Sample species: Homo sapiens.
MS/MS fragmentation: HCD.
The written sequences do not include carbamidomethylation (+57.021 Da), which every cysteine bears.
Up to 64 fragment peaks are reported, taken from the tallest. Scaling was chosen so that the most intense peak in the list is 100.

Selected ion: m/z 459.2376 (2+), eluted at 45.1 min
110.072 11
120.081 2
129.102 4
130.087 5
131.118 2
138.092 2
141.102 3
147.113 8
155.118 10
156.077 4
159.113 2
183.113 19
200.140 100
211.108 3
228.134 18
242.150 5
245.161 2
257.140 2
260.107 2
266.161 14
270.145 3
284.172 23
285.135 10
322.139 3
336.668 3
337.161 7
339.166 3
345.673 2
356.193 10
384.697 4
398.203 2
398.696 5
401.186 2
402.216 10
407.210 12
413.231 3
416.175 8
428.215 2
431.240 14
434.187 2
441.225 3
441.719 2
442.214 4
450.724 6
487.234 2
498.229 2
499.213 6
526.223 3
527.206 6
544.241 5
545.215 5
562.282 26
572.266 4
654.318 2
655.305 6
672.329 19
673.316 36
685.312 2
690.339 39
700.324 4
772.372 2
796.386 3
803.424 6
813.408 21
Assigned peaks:
y1	147.113
y2	284.172
y3	431.240
y4	562.282
y5	690.339
y5 2+	345.673
y6	803.424
y6 2+	402.216
b2	228.134
b3	356.193
b4	487.234
y1-H2O	129.102
y1-NH3	130.087
y2-H2O	266.161
y3-H2O	413.231
y5-NH3	673.316
y5-NH3 2+	337.161
b2-NH3	211.108
b3-NH3	339.166
a2	200.140
precursor-NH3 2+	450.724
int(LQ)	242.150
int(FH-CO)	257.140
int(QM)	260.107
int(FH)	285.135
int(MFH)	416.175
H immonium	110.072
F immonium	120.081
Potential peptides:
1) NLQMFHK	99%
Modifications: none
Chemical formula: C41H64N12O10S
Theoretical neutral mass: 916.4589 Da
Mass error: +1.9 ppm
Backbone bonds with an ion: 6 of 6
Precursor neutral mass: 916.461 Da
Order taken from the database: none